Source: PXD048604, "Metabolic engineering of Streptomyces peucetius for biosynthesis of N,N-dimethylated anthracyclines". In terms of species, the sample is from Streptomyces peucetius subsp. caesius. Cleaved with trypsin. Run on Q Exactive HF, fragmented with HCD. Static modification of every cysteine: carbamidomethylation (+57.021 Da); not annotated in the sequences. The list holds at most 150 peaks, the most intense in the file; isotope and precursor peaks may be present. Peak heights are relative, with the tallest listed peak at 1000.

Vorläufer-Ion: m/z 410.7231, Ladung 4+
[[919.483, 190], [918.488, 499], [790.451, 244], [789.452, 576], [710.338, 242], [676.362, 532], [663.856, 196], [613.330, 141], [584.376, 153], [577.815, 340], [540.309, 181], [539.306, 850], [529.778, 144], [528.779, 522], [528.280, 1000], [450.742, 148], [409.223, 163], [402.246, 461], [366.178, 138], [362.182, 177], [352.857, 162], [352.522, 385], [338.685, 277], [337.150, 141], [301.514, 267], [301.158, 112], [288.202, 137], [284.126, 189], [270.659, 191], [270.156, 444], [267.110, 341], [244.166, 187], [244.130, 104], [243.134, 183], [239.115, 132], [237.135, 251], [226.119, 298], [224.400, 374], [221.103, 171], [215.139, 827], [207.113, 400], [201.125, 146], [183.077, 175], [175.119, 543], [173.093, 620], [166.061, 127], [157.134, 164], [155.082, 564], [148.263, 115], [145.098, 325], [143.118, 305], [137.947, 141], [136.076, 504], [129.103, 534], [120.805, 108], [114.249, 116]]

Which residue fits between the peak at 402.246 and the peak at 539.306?
The two peaks differ by 137.060; this matches histidine (H), residue mass 137.059.

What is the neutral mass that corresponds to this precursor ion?
The value is 1638.863 Da, the product of (m/z − 1.00728) and 4.

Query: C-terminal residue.
Arginine (R)

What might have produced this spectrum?
LEATAVHELHHNLR (confidence 99%)

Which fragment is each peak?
[(175.119, "y1"), (288.202, "y2"), (402.246, "y3"), (539.306, "y4"), (270.156, "y4^2"), (676.362, "y5"), (338.685, "y5^2"), (789.452, "y6"), (918.488, "y7"), (528.280, "y8^2"), (352.522, "y8^3"), (577.815, "y9^2"), (613.330, "y10^2"), (663.856, "y11^2"), (243.134, "b2"), (450.742, "y7-18^2"), (215.139, "a2"), (145.098, "int AT-28"), (155.082, "int AT-18"), (173.093, "int AT"), (226.119, "int ATA-18"), (237.135, "int VH"), (239.115, "int HE-28"), (244.130, "int ATA"), (267.110, "int HE"), (366.178, "int VHE"), (409.223, "int TAVH"), (270.659, "y4^2 13C"), (352.857, "y8^3 13C"), (528.779, "y8^2 13C"), (540.309, "y4 13C"), (790.451, "y6 13C"), (919.483, "y7 13C")]

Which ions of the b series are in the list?
b2.